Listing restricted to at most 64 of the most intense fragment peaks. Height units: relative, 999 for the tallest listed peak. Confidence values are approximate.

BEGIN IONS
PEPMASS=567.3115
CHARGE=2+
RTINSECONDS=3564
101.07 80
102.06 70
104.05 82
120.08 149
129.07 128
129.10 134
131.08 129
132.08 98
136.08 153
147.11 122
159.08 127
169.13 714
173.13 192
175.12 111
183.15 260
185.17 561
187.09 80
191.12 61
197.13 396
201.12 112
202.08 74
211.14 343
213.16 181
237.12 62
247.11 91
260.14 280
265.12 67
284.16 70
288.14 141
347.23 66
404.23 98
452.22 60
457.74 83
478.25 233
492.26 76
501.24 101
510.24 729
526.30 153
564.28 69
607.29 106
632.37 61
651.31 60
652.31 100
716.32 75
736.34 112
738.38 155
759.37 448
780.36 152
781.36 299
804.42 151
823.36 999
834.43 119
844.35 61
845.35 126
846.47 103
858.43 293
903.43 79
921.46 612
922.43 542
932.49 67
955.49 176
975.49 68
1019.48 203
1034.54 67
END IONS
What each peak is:
* 129.10 = y1-H2O
* 147.11 = y1
* 185.17 = a2
* 213.16 = b2
* 347.23 = y3
* 834.43 = y8
* 921.46 = y9
* 1034.54 = y10
Potential peptides:
1. VLSGSDDLTVK, 70%

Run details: For digestion, trypsin was used. Fragmentation type: HCD.